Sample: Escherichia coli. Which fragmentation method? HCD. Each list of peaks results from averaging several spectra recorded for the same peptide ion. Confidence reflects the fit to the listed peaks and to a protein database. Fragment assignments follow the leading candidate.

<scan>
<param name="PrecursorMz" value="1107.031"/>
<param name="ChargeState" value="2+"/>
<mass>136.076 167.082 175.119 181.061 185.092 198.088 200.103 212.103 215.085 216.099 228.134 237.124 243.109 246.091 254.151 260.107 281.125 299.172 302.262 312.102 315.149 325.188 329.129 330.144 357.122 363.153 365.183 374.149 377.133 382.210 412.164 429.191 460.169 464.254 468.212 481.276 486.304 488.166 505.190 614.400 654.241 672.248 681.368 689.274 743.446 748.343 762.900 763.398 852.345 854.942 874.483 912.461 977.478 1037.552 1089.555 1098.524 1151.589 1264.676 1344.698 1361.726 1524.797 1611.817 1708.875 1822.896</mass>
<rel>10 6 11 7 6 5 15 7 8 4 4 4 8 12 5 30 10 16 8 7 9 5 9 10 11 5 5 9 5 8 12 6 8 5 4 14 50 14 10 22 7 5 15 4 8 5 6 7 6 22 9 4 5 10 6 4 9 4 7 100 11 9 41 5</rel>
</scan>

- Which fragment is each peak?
  imm Y 136.076; int(PS-H2O) 167.082; y1 175.119; int(PS) 185.092; int(NP) 212.103; int(LN) 228.134; int(MN) 246.091; b3 260.107; int(PLN) 325.188; int(MMN) 377.133; y4 486.304; b5-NH3 488.166; b5 505.190; y5 614.400; b7-NH3 672.248; y11++ 681.368; b7 689.274; y6 743.446; int(PLNYME) 748.343; y12++ 762.900; y12++ iso1 763.398; b8 852.345; y14++ 854.942; y7 874.483; y16++ 977.478; y8 1037.552; precursor-NH3++ 1098.524; y9 1151.589; y10 1264.676; y11-NH3 1344.698; y11 1361.726; y12 1524.797; y13 1611.817; y14 1708.875

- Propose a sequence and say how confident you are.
  AGMMNPSYPLNYMEKPLTR (0.99)

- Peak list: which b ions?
  b3, b5, b7 and b8.

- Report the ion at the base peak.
  The peak at m/z 1361.726 is the ion y11, which here means the last 11 residues (PLNYMEKPLTR), charge 1+.